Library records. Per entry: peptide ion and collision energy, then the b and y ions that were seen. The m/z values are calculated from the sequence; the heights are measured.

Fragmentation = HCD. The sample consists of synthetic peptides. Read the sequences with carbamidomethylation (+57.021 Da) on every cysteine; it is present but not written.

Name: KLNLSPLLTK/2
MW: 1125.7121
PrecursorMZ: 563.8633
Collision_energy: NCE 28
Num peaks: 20
147.113 230 y(1)
242.186 140 b(2)
248.160 470 y(2)
327.203 20 b(6) 2+
356.229 50 b(3)
361.245 120 y(3)
469.313 110 b(4)
474.329 10 y(4)
490.811 40 b(9) 2+
499.816 10 y(9) 2+
556.345 100 b(5)
571.381 300 y(5)
653.398 20 b(6)
658.413 370 y(6)
766.482 260 b(7)
771.497 230 y(7)
879.566 400 b(8)
885.540 999 y(8)
980.614 210 b(9)
998.624 709 y(9)

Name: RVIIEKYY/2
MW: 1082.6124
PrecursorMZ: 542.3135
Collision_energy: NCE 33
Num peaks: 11
182.081 170 y(1)
256.177 20 b(2)
345.145 330 y(2)
369.261 90 b(3)
370.245 30 b(6) 2+
451.777 569 b(7) 2+
473.239 60 y(3)
482.345 270 b(4)
611.388 779 b(5)
739.482 999 b(6)
902.546 60 b(7)

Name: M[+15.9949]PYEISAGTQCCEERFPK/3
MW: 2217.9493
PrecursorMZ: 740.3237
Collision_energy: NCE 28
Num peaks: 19
147.113 128 y(1)
244.166 325 y(2)
245.095 197 b(2)
408.159 209 b(3)
537.201 128 b(4)
547.335 105 y(4)
563.244 81 y(8) 2+
650.285 93 b(5)
706.308 360 y(11) 2+
741.827 244 y(12) 2+
785.343 999 y(13) 2+
805.420 81 y(6)
841.885 964 y(14) 2+
906.406 720 y(15) 2+
965.451 139 y(7)
987.938 651 y(16) 2+
1036.464 325 y(17) 2+
1125.482 174 y(8)
1411.609 70 y(11)

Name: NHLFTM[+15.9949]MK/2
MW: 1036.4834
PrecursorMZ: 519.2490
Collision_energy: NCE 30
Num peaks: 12
147.113 180 y(1)
252.109 999 b(2)
278.153 120 y(2)
365.193 270 b(3)
425.189 60 y(3)
462.228 380 y(7) 2+
512.262 60 b(4)
526.236 140 y(4)
613.309 30 b(5)
673.305 430 y(5)
760.345 50 b(6)
786.389 519 y(6)

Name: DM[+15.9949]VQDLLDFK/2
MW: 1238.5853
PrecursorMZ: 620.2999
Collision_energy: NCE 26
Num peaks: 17
147.113 90 y(1)
263.070 999 b(2)
294.181 320 y(2)
362.138 260 b(3)
409.208 250 y(3)
489.269 30 y(8) 2+
490.197 70 b(4)
522.292 140 y(4)
562.786 40 y(9) 2+
605.224 60 b(5)
635.376 120 y(5)
718.308 70 b(6)
750.403 340 y(6)
831.392 50 b(7)
878.462 490 y(7)
946.419 20 b(8)
977.530 599 y(8)

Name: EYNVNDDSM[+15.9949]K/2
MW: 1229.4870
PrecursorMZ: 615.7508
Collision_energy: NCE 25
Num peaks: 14
147.113 50 y(1)
293.113 140 b(2)
294.148 40 y(2)
381.180 80 y(3)
407.156 160 b(3)
412.676 20 y(7) 2+
469.698 70 y(8) 2+
496.207 100 y(4)
506.225 50 b(4)
551.229 40 y(9) 2+
611.234 220 y(5)
725.277 999 y(6)
824.345 260 y(7)
938.388 390 y(8)

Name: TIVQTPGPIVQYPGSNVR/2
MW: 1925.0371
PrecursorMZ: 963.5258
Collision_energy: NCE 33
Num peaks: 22
175.119 80 y(1)
215.139 480 b(2)
274.187 30 y(2)
314.207 150 b(3)
388.230 10 y(3)
442.266 80 b(4)
532.284 40 y(5)
543.314 130 b(5)
615.336 80 y(11) 2+
629.337 579 y(6)
643.846 10 y(12) 2+
692.373 320 y(13) 2+
742.896 100 y(14) 2+
792.400 270 y(7)
920.458 310 y(8)
1019.527 250 y(9)
1132.611 10 y(10)
1229.664 140 y(11)
1286.685 150 y(12)
1383.738 999 y(13)
1484.786 110 y(14)
1612.844 10 y(15)

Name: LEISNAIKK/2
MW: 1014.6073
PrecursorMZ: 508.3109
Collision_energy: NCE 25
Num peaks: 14
147.113 260 y(1)
243.134 999 b(2)
275.208 60 y(2)
356.218 60 b(3)
387.248 250 y(7) 2+
388.292 20 y(3)
451.769 180 y(8) 2+
459.329 20 y(4)
573.372 60 y(5)
628.330 30 b(6)
660.404 380 y(6)
741.414 30 b(7)
773.488 889 y(7)
902.531 150 y(8)

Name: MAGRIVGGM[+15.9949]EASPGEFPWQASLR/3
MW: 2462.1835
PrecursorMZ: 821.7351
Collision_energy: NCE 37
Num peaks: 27
175.119 140 y(1)
203.085 50 b(2)
288.203 50 y(2)
375.235 80 y(3)
416.207 50 b(4)
429.235 140 y(7) 2+
445.223 70 b(9) 2+
446.272 110 y(4)
502.769 50 y(8) 2+
509.744 80 b(10) 2+
529.292 60 b(5)
574.331 150 y(5)
628.360 230 b(6)
644.328 50 y(11) 2+
685.381 40 b(7)
742.403 190 b(8)
760.410 210 y(6)
857.463 999 y(7)
889.438 120 b(9)
1004.531 290 y(8)
1018.481 110 b(10)
1133.574 70 y(9)
1176.550 160 b(12)
1190.595 200 y(10)
1287.648 539 y(11)
1374.680 120 y(12)
1459.667 50 b(15)

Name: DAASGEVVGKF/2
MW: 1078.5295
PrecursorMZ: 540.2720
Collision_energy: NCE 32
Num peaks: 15
166.086 110 y(1)
187.071 999 b(2)
258.108 270 b(3)
294.181 150 y(2)
345.140 110 b(4)
351.203 450 y(3)
402.162 20 b(5)
450.271 280 y(4)
531.205 60 b(6)
549.340 140 y(5)
630.273 50 b(7)
678.382 50 y(6)
735.404 250 y(7)
822.436 460 y(8)
893.473 310 y(9)